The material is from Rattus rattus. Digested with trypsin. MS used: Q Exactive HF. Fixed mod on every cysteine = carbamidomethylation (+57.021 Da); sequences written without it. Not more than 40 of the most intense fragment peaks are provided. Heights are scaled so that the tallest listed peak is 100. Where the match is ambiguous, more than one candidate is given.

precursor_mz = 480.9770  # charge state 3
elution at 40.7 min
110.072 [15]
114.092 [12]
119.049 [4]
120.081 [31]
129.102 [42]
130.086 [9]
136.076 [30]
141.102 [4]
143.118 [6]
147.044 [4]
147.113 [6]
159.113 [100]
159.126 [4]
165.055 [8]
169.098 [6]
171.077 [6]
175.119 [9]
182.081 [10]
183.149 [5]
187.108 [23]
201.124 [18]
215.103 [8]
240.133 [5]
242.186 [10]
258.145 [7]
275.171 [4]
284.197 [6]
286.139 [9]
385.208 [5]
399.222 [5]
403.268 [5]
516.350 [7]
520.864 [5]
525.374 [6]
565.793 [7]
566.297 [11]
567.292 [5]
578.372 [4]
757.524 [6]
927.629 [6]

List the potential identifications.
SVVDIGLIKLKQK
Confidence: very high, 99%
Alternative assignments: n/a

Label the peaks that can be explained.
{"129.10": "y1-H2O", "130.09": "y1-NH3", "147.11": "y1", "159.11": "a2", "169.10": "b2-H2O", "187.11": "b2", "258.15": "y2-NH3", "275.17": "y2", "284.20": "internal IGL", "286.14": "internal DIG", "385.21": "internal VDIG", "399.22": "internal DIGL", "403.27": "y3", "516.35": "y4", "520.86": "y9^2+", "578.37": "y10^2+", "757.52": "y6", "927.63": "y8"}

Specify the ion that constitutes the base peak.
That peak, m/z 159.113, is a2: the first 2 residues (SV), charge 1+, minus CO.

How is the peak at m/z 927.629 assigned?
At m/z 927.629: y8, corresponding to the last 8 residues (GLIKLKQK), charge 1+.